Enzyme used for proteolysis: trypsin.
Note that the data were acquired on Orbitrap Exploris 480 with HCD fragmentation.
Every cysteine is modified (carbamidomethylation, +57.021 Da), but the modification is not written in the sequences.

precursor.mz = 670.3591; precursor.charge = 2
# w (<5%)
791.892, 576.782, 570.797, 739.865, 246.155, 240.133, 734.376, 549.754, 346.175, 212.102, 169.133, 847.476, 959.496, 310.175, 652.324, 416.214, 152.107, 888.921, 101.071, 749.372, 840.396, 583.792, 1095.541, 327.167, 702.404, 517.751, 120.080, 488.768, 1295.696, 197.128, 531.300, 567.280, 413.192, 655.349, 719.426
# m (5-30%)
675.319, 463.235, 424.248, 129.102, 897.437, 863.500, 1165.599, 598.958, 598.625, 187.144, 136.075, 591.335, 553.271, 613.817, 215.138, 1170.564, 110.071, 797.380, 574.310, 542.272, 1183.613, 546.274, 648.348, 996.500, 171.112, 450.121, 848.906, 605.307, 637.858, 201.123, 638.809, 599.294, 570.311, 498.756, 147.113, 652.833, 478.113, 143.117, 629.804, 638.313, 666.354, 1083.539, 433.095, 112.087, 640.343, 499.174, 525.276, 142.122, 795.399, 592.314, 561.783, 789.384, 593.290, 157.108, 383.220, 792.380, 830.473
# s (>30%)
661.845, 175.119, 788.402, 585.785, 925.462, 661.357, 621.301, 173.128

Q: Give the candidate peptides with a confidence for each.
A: ISYEQKPYRR
Assignment confidence: 99%

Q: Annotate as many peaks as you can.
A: y(1) at 175.119, y(4) at 591.335, y(5) at 719.426, y(6)^2+ at 424.248, y(7)^2+ at 488.768, y(9)^2+ at 613.817, b(2) at 201.123, b(9) at 1165.599, y(1)-18 at 157.108, y(4)-17 at 574.310, y(5)-17 at 702.404, y(7)-17 at 959.496, y(8)-17^2+ at 561.783, y(9)-17^2+ at 605.307, b(3)-18 at 346.175, a(2) at 173.128, p-18^2+ at 661.357, p-17^2+ at 661.845, imm Q at 101.071, imm R-17 at 112.087, imm Y at 136.075
Looks chimeric with: VASSAHIEYHAR, 2+, precursor 670.84. Ions: b(2) at 171.112, y(2) at 246.155, b(5) at 416.214, y(4) at 546.274, b(6) at 553.271, b(7) at 666.354, y(5) at 675.319, y(6) at 788.402, b(8) at 795.399, y(7) at 925.462, y(8) at 996.500, y(10) at 1170.564